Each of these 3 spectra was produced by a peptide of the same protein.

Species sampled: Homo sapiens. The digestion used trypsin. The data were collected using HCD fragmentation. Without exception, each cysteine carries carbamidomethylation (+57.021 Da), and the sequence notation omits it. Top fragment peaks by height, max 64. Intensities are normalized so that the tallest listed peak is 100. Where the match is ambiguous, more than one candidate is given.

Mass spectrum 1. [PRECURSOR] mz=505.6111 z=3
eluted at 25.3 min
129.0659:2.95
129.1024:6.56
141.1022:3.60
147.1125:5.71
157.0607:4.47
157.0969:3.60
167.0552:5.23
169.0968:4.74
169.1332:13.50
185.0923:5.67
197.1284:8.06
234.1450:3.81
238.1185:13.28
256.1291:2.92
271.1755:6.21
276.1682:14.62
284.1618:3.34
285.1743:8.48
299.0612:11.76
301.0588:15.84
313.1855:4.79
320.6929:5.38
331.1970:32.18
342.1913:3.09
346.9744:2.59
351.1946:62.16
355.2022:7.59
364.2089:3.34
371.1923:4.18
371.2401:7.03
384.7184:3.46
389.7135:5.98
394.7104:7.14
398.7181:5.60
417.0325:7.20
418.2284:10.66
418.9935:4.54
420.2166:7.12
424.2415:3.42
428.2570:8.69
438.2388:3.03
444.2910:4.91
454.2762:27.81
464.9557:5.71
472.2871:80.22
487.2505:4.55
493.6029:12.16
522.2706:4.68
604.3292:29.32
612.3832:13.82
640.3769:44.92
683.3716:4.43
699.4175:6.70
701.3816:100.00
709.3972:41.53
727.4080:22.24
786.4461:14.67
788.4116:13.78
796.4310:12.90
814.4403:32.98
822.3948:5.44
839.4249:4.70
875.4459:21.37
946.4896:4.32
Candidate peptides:
  RTLTPASSPVSSPSK (99%)
Peak assignments:
129.0659:2.95 unassigned
129.1024:6.56 y1-H2O
141.1022:3.60 int(PA-CO)
147.1125:5.71 y1
157.0607:4.47 unassigned
157.0969:3.60 y3-H2O++
167.0552:5.23 unassigned
169.0968:4.74 int(PA)
169.1332:13.50 int(PV-CO)
185.0923:5.67 int(SP)
197.1284:8.06 int(PV)
234.1450:3.81 y2
238.1185:13.28 int(PAS-H2O)
256.1291:2.92 int(PAS)
271.1755:6.21 unassigned
276.1682:14.62 b5-H2O++
284.1618:3.34 int(SPV)
285.1743:8.48 b5++
299.0612:11.76 unassigned
301.0588:15.84 unassigned
313.1855:4.79 y3-H2O
320.6929:5.38 b6++
331.1970:32.18 y3
342.1913:3.09 y7-H2O++
346.9744:2.59 unassigned
351.1946:62.16 y7++
355.2022:7.59 b7-H2O++
364.2089:3.34 b7++
371.1923:4.18 int(SSPV)
371.2401:7.03 b3
384.7184:3.46 unassigned
389.7135:5.98 unassigned
394.7104:7.14 y8++
398.7181:5.60 b8-H2O++
417.0325:7.20 unassigned
418.2284:10.66 y4
418.9935:4.54 unassigned
420.2166:7.12 unassigned
424.2415:3.42 unassigned
428.2570:8.69 unassigned
438.2388:3.03 unassigned
444.2910:4.91 a4
454.2762:27.81 b4-H2O
464.9557:5.71 unassigned
472.2871:80.22 b4
487.2505:4.55 y5-H2O
493.6029:12.16 unassigned
522.2706:4.68 y11++
604.3292:29.32 y6
612.3832:13.82 a6
640.3769:44.92 b6
683.3716:4.43 y7-H2O
699.4175:6.70 a7
701.3816:100.00 y7
709.3972:41.53 b7-H2O
727.4080:22.24 b7
786.4461:14.67 a8
788.4116:13.78 y8
796.4310:12.90 b8-H2O
814.4403:32.98 b8
822.3948:5.44 unassigned
839.4249:4.70 unassigned
875.4459:21.37 y9
946.4896:4.32 y10

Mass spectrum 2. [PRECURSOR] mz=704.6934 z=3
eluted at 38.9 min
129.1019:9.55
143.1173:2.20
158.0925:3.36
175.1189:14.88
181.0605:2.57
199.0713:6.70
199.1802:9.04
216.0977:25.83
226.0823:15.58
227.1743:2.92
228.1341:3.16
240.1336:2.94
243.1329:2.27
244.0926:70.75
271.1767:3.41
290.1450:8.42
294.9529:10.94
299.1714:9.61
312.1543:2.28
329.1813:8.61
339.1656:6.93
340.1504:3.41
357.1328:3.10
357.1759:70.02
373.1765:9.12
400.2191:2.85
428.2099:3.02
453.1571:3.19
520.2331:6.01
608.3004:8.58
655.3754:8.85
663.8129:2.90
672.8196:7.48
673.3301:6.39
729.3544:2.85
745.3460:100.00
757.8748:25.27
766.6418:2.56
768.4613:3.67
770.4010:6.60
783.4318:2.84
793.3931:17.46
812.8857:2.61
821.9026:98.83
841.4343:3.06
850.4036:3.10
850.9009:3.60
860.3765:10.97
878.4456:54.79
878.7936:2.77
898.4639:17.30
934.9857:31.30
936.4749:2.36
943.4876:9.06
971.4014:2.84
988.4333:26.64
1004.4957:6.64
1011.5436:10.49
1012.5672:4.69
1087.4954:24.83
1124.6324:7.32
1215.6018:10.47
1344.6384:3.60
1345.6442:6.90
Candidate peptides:
  NELLGAGIEKVQDPQTEDR (99%)
Peak assignments:
129.1019:9.55 unassigned
143.1173:2.20 unassigned
158.0925:3.36 y1-NH3
175.1189:14.88 y1
181.0605:2.57 unassigned
199.0713:6.70 unassigned
199.1802:9.04 int(LL-CO)
216.0977:25.83 a2
226.0823:15.58 b2-H2O
227.1743:2.92 int(LL)
228.1341:3.16 int(VQ)
240.1336:2.94 unassigned
243.1329:2.27 int(EL)
244.0926:70.75 b2
271.1767:3.41 unassigned
290.1450:8.42 y2
294.9529:10.94 unassigned
299.1714:9.61 int(LGAG)
312.1543:2.28 unassigned
329.1813:8.61 a3
339.1656:6.93 b3-H2O
340.1504:3.41 b3-NH3
357.1328:3.10 unassigned
357.1759:70.02 b3
373.1765:9.12 y6++
400.2191:2.85 unassigned
428.2099:3.02 unassigned
453.1571:3.19 unassigned
520.2331:6.01 y4
608.3004:8.58 y10++
655.3754:8.85 unassigned
663.8129:2.90 y11-H2O++
672.8196:7.48 y11++
673.3301:6.39 unassigned
729.3544:2.85 unassigned
745.3460:100.00 y6
757.8748:25.27 y13++
766.6418:2.56 unassigned
768.4613:3.67 unassigned
770.4010:6.60 unassigned
783.4318:2.84 unassigned
793.3931:17.46 y14++
812.8857:2.61 unassigned
821.9026:98.83 y15++
841.4343:3.06 unassigned
850.4036:3.10 unassigned
850.9009:3.60 unassigned
860.3765:10.97 y7
878.4456:54.79 y16++
878.7936:2.77 unassigned
898.4639:17.30 unassigned
934.9857:31.30 y17++
936.4749:2.36 unassigned
943.4876:9.06 unassigned
971.4014:2.84 y8-NH3
988.4333:26.64 y8
1004.4957:6.64 unassigned
1011.5436:10.49 unassigned
1012.5672:4.69 unassigned
1087.4954:24.83 y9
1124.6324:7.32 b11
1215.6018:10.47 y10
1344.6384:3.60 y11
1345.6442:6.90 unassigned

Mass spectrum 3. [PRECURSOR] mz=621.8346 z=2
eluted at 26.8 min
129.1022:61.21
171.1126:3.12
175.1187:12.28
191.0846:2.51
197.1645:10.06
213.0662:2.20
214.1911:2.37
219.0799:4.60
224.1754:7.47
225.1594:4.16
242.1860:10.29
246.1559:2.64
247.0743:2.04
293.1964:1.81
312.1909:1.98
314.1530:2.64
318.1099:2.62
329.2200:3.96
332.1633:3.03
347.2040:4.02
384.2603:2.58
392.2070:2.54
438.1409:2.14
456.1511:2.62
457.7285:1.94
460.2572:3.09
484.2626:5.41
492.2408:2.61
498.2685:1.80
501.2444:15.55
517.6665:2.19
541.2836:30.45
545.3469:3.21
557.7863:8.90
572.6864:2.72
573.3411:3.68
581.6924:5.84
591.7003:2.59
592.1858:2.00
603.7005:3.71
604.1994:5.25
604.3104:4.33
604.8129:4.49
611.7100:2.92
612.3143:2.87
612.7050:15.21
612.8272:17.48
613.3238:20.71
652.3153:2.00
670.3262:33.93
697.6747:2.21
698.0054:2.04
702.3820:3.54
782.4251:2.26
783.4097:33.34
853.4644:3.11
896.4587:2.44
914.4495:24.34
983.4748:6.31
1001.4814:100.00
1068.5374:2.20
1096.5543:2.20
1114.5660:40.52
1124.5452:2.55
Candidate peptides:
  KLSMLEGHTAR (99%)
Peak assignments:
129.1022:61.21 unassigned
171.1126:3.12 unassigned
175.1187:12.28 y1
191.0846:2.51 int(SM-CO)
197.1645:10.06 unassigned
213.0662:2.20 unassigned
214.1911:2.37 a2
219.0799:4.60 int(SM)
224.1754:7.47 b2-H2O
225.1594:4.16 b2-NH3
242.1860:10.29 b2
246.1559:2.64 y2
247.0743:2.04 unassigned
293.1964:1.81 unassigned
312.1909:1.98 b3-NH3
314.1530:2.64 int(LSM-H2O)
318.1099:2.62 unassigned
329.2200:3.96 b3
332.1633:3.03 int(LSM)
347.2040:4.02 y3
384.2603:2.58 unassigned
392.2070:2.54 y7++
438.1409:2.14 unassigned
456.1511:2.62 unassigned
457.7285:1.94 y8++
460.2572:3.09 b4
484.2626:5.41 y4
492.2408:2.61 y9-H2O++
498.2685:1.80 unassigned
501.2444:15.55 y9++
517.6665:2.19 unassigned
541.2836:30.45 y5
545.3469:3.21 a5
557.7863:8.90 y10++
572.6864:2.72 unassigned
573.3411:3.68 b5
581.6924:5.84 unassigned
591.7003:2.59 unassigned
592.1858:2.00 unassigned
603.7005:3.71 unassigned
604.1994:5.25 unassigned
604.3104:4.33 unassigned
604.8129:4.49 unassigned
611.7100:2.92 unassigned
612.3143:2.87 unassigned
612.7050:15.21 unassigned
612.8272:17.48 prec-H2O++
613.3238:20.71 prec-NH3++
652.3153:2.00 y6-H2O
670.3262:33.93 y6
697.6747:2.21 unassigned
698.0054:2.04 unassigned
702.3820:3.54 b6
782.4251:2.26 unassigned
783.4097:33.34 y7
853.4644:3.11 unassigned
896.4587:2.44 b8
914.4495:24.34 y8
983.4748:6.31 y9-H2O
1001.4814:100.00 y9
1068.5374:2.20 unassigned
1096.5543:2.20 y10-H2O
1114.5660:40.52 y10
1124.5452:2.55 unassigned

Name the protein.
Fizzy-related protein homolog (FZR1, Q9UM11).

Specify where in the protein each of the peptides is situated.
RTLTPASSPVSSPSK (29-43), NELLGAGIEKVQDPQTEDR (97-115), KLSMLEGHTAR (263-273).

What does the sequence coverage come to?
Of 496 residues, they cover 45 (9%).